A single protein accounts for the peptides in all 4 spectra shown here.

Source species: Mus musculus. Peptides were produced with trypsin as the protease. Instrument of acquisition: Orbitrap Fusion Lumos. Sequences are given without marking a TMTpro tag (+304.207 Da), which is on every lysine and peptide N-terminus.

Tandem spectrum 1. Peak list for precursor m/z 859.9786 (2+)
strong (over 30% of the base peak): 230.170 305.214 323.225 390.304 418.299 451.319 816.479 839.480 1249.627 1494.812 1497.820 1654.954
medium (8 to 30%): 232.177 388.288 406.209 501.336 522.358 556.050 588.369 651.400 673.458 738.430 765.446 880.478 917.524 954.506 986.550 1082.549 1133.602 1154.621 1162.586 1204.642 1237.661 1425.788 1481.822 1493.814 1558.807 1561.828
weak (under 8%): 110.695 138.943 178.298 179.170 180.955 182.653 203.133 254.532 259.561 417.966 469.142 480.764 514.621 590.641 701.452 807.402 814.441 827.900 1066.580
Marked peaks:
y(1)	451.32
y(2)	522.36
y(3)	651.40
y(4)	738.43
y(5)	839.48
y(6)	954.51
y(8)	1154.62
b(1)	418.30
b(4)	765.45
b(5)	880.48
y(9)-64	1237.66
b(2)-64	501.34
b(3)-64	588.37
b(4)-64	701.45
b(5)-64	816.48
b(6)-64	917.52
b(8)-64	1133.60
b(9)-64	1204.64
a(1)	390.30
cleaved tag	305.21
Candidate sequences:
1) IM[Oxidation]SIDTSEAK (99%)

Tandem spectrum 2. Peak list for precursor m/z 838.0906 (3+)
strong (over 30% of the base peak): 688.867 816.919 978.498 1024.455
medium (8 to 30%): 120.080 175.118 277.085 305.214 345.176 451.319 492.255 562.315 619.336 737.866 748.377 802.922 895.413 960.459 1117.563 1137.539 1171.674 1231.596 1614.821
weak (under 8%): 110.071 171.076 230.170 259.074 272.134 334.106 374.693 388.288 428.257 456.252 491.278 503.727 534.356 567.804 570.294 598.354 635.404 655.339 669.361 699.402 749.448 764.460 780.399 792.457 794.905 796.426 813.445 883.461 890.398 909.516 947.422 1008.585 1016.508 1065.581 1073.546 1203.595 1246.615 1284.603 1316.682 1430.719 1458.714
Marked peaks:
y(1)	451.32
y(2)	598.35
y(3)	699.40
y(4)	813.45
b(2)	491.28
b(3)	562.32
b(4)	619.34
b(5)	748.38
b(6)	895.41
b(7)	1024.46
b(8)	1137.54
b(9)	1284.60
y(2)-64	534.36
y(3)-64	635.40
y(4)-64	749.45
y(7)-64	1065.58
b(7)-64	960.46
b(8)-64	1073.55
int(GEM[Oxidation])	334.11
imm F	120.08
cleaved tag	305.21
Candidate sequences:
1) GEAGEM[Oxidation]ELFVSTQNTM[Oxidation]K (99%)

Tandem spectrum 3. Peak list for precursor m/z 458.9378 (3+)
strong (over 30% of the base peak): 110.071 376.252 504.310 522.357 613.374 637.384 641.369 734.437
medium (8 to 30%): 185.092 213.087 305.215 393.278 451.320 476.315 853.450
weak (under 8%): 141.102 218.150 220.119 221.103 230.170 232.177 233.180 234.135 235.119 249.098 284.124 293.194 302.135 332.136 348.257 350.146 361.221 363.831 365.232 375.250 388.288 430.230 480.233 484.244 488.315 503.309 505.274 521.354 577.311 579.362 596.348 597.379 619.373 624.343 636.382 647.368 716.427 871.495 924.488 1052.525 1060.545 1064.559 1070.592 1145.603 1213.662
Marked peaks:
y(1)	451.32
y(2)	522.36
y(3)	637.38
y(4)	734.44
y(5)	871.50
b(1)	376.25
b(2)	504.31
b(3)	641.37
b(5)	853.45
b(6)	924.49
y(3)-18	619.37
y(4)-18	716.43
b(3)-17	624.34
a(1)	348.26
a(2)	476.32
a(3)	613.37
int(PD-28)	185.09
int(PD)	213.09
int(HP)	235.12
int(PDA)	284.12
int(HPD)	350.15
imm H	110.07
cleaved tag	305.22
Candidate sequences:
1) AQHPDAK (99%)

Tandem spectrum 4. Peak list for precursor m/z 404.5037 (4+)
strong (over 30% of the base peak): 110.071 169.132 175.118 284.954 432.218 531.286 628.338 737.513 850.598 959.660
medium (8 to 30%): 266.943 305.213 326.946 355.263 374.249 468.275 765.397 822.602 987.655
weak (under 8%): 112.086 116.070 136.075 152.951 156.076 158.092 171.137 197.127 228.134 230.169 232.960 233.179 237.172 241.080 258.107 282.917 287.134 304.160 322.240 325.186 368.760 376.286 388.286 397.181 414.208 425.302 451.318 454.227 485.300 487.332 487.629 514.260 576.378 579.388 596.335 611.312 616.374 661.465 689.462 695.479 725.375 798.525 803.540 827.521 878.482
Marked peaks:
y(1)	175.12
y(2)	304.16
y(3)	432.22
y(4)	531.29
y(5)	628.34
y(6)	765.40
y(7)	878.48
b(1)	737.51
b(2)	850.60
b(3)	987.66
y(1)-17	158.09
y(2)-17	287.13
y(3)-18	414.21
y(4)-17	514.26
y(5)-17	611.31
a(2)	822.60
a(3)	959.66
int(PV-28)	169.13
int(PV)	197.13
int(VQ)	228.13
int(QE)	258.11
int(PVQ)	325.19
int(PVQE)	454.23
imm H	110.07
imm R-17	112.09
cleaved tag	305.21
Candidate sequences:
1) KLHPVQER (99%)

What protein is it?
Xanthine dehydrogenase/oxidase (Xdh, Q00519).

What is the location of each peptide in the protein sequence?
KLHPVQER (99-106), AQHPDAK (252-258), IMSIDTSEAK (620-629), GEAGEMELFVSTQNTMK (758-774).

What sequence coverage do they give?
That is 42 of 1335 residues, so 3%.